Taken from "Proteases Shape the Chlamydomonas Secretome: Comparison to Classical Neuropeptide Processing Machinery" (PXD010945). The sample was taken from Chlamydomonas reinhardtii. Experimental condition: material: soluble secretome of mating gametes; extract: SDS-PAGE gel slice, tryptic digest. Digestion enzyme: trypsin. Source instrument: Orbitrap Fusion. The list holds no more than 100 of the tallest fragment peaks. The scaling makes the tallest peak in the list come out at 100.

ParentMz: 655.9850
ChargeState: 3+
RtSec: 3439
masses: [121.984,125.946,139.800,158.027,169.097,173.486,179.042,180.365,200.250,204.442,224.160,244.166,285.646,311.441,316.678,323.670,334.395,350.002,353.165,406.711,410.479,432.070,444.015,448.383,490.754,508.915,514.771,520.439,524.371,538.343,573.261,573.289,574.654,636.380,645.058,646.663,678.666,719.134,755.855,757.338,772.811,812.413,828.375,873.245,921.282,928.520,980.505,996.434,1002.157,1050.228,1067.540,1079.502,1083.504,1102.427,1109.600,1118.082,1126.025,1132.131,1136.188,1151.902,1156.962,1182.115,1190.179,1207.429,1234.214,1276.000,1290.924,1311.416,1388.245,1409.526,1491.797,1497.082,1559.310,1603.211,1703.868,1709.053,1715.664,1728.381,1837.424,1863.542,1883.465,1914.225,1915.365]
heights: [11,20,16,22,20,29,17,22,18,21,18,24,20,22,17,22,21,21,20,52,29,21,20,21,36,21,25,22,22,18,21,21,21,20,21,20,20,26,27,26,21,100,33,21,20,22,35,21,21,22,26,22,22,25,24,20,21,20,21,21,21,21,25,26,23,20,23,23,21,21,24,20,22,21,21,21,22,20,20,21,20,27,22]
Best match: VDAEEAAAAASPAPAAAEEPK - 90%
Precursor error: +0.2 ppm; Intensity explained: 20%; Bond coverage: 8 of 20; Neutral mass: 1964.933 Da; Stretches of unproven order: V1-A8, P14-A16, A17-E19, P20-K21
Fragment annotation: 244.17 (y2), 406.71 (y8 2+), 490.75 (y10 2+), 573.29 (y5), 757.34 (b8), 812.41 (y8), 828.38 (b9), 980.51 (y10), 1067.54 (y11), 1083.50 (b12)